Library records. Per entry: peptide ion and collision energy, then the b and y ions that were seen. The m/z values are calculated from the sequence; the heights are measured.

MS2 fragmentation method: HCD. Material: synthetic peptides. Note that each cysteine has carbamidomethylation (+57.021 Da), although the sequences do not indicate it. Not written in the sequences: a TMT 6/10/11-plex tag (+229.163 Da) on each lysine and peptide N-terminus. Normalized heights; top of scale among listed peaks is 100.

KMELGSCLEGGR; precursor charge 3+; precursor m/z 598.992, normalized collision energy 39
[
175.119 → 40 "y1"
232.140 → 4 "y2"
289.162 → 88 "y3"
294.218 → 32 "b1^2+"
346.163 → 2 "y6^2+"
359.738 → 17 "b2^2+"
418.204 → 17 "y4"
424.259 → 100 "b3^2+"
480.801 → 22 "b4^2+"
509.312 → 28 "b5^2+"
531.289 → 15 "y5"
552.828 → 33 "b6^2+"
587.428 → 5 "b1"
632.843 → 66 "b7^2+"
689.385 → 20 "b8^2+"
718.469 → 2 "b2"
753.907 → 21 "b9^2+"
778.351 → 11 "y7"
782.417 → 8 "b10^2+"
810.928 → 15 "b11^2+"
835.373 → 30 "y8"
847.511 → 5 "b3"
948.457 → 23 "y9"
1017.617 → 2 "b5"
1077.499 → 7 "y10"
1104.649 → 2 "b6"
1208.540 → 11 "y11"
]

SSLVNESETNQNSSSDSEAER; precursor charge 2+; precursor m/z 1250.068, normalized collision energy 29
[
175.119 → 24 "y1"
304.162 → 4 "y2"
317.202 → 16 "b1"
375.199 → 21 "y3"
404.234 → 16 "b2"
504.241 → 4 "y4"
517.318 → 33 "b3"
591.273 → 100 "y5"
616.387 → 50 "b4"
706.300 → 6 "y6"
730.430 → 20 "b5"
793.332 → 7 "y7"
859.472 → 43 "b6"
880.364 → 11 "y8"
946.504 → 14 "b7"
967.396 → 14 "y9"
1075.547 → 28 "b8"
1081.439 → 18 "y10"
1176.595 → 14 "b9"
1209.498 → 11 "y11"
1290.637 → 14 "b10"
1323.541 → 15 "y12"
1418.696 → 14 "b11"
1424.588 → 25 "y13"
1532.739 → 7 "b12"
1553.631 → 9 "y14"
1619.771 → 5 "b13"
1640.663 → 28 "y15"
1706.803 → 4 "b14"
1769.706 → 9 "y16"
1793.835 → 3 "b15"
1883.749 → 20 "y17"
1908.862 → 30 "b16"
1982.817 → 10 "y18"
]

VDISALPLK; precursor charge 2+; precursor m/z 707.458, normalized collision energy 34
[
329.239 → 27 "b1"
376.276 → 35 "y1"
429.287 → 2 "y6^2+"
444.266 → 67 "b2"
489.360 → 3 "y2"
557.350 → 18 "b3"
586.413 → 100 "y3"
644.382 → 16 "b4"
699.497 → 17 "y4"
715.419 → 35 "b5"
770.534 → 8 "y5"
828.503 → 43 "b6"
857.566 → 16 "y6"
925.556 → 1 "b7"
970.650 → 13 "y7"
1038.640 → 4 "b8"
1085.677 → 10 "y8"
]

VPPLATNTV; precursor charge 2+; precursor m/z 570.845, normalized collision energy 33
[
118.086 → 4 "y1"
219.134 → 29 "y2"
329.239 → 71 "b1"
333.177 → 3 "y3"
426.291 → 14 "b2"
636.428 → 85 "b4"
707.465 → 100 "b5"
808.513 → 46 "b6"
812.451 → 4 "y8"
922.556 → 22 "b7"
]

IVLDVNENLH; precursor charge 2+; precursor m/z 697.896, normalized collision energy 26
[
156.077 → 100 "y1"
269.161 → 19 "y2"
343.254 → 11 "b1"
383.204 → 13 "y3"
512.246 → 4 "y4"
555.407 → 9 "b3"
626.289 → 5 "y5"
670.434 → 42 "b4"
725.358 → 16 "y6"
769.502 → 24 "b5"
840.385 → 3 "y7"
883.545 → 17 "b6"
953.469 → 6 "y8"
1012.588 → 26 "b7"
1052.537 → 9 "y9"
1126.631 → 58 "b8"
1239.715 → 94 "b9"
]

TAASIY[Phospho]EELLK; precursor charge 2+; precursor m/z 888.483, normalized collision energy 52
[
331.218 → 100 "b1"
376.276 → 47 "y1"
402.255 → 94 "b2"
473.292 → 73 "b3"
489.360 → 16 "y2"
560.324 → 66 "b4"
602.444 → 5 "y3"
673.408 → 14 "b5"
916.438 → 4 "b6"
]